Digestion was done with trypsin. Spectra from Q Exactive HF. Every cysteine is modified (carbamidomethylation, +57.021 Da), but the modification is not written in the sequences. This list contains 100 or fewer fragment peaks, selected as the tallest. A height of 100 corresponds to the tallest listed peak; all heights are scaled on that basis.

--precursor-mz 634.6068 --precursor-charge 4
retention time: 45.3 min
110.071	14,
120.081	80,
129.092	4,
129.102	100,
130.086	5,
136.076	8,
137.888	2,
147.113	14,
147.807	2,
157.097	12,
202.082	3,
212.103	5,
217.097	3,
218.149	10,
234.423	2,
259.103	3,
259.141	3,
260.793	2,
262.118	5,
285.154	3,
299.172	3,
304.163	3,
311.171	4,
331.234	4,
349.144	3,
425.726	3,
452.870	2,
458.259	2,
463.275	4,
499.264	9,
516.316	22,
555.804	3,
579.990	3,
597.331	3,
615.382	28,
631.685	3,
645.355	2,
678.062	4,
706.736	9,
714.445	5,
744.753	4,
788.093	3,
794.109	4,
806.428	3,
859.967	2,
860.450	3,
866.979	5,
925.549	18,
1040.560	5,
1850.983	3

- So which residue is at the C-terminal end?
  Lysine, K.

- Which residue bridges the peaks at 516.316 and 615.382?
  Delta = 99.066; match: valine (V) (residue mass 99.068).

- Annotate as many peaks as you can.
  147.11: y1 +K, 218.15: y2 +A, 331.23: y3 +L, 516.32: y5 +GQ, 615.38: y6 +V, 714.45: y7 +V, 925.55: y9 +PN, 463.28: y9^2, 1040.56: y10 +D, 866.98: y17^2, 706.74: y21^3, 744.75: y22^3 +N, 157.10: b2 +GV, 304.16: b3 +F, 860.45: b9, 130.09: y1-NH3, 129.10: a2, 202.08: int. NS, 212.10: int. PN, 259.10: int. NSG, 262.12: int. FN, 285.15: int. VGQ, 299.17: int. GQL, 311.17: int. PNV, 458.26: int. LTKD, 110.07: H immonium, 120.08: F immonium

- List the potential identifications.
  GVFNSGLKGGVHLTKDPNVVGQLAK
Conf.: 0.99